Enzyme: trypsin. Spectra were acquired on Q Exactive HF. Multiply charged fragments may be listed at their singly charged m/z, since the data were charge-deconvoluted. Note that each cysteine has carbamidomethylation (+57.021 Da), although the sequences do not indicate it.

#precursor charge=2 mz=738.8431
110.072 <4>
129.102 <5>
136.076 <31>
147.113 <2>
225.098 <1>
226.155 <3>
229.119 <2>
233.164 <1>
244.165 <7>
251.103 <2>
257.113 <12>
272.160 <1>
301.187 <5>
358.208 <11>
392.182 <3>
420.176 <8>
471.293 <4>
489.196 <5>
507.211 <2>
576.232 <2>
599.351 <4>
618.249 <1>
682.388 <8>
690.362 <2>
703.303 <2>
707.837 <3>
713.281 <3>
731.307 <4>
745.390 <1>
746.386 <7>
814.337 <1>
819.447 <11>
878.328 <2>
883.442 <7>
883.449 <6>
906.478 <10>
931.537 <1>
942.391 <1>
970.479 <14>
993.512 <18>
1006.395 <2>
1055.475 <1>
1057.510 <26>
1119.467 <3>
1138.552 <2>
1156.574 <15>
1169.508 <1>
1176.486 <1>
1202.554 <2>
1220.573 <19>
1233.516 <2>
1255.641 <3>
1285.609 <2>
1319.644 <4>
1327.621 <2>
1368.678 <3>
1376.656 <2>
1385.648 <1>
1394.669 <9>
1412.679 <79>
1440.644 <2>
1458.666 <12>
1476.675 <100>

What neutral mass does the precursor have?
M = (m/z − 1.00728) × 2 = 1475.672 Da.

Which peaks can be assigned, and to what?
y(1)+ +K	147.113
y(2)+ +P	244.165
y(3)+ +G	301.187
y(4)+ +G	358.208
y(5)+ +L	471.293
y(6)+ +Q	599.351
y(7)+ +M[Oxidation]	746.386
y(8)+ +H	883.442
y(9)+ +S	970.479
y(10)+ +S	1057.510
y(11)+ +Y	1220.573
y(12)+ +V	1319.644
b(2)+ +[Formyl]-EV	257.113
b(3)+ +Y	420.176
b(4)+ +S	507.211
b(7)+ +SHM[Oxidation]	878.328
b(8)+ +Q	1006.395
b(9)+ +L	1119.467
b(11)+ +GG	1233.516
y(1)-H2O+	129.102
y(2)-H2O+	226.155
y(7)-CH4SO+	682.388
y(8)-CH4SO+	819.447
y(9)-CH4SO+	906.478
y(10)-CH4SO+	993.512
y(11)-CH4SO+	1156.574
y(11)-H2O+	1202.554
y(12)-CH4SO+	1255.641
b(4)-H2O+	489.196
b(5)-H2O+	576.232
b(6)-H2O+	713.281
b(7)-CH4SO+	814.337
b(8)-CH4SO+	942.391
b(9)-CH4SO+	1055.475
a(2)+	229.119
a(3)+	392.182
prec+	1476.675
imm. H	110.072
imm. Y	136.076

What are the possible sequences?
1. [Formyl]-EVYSSHM[Oxidation]QLGGPK, probability 0.90

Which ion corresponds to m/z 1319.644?
The ion y(12)+ accounts for m/z 1319.644: the last 12 residues (VYSSHMQLGGPK), charge 1+.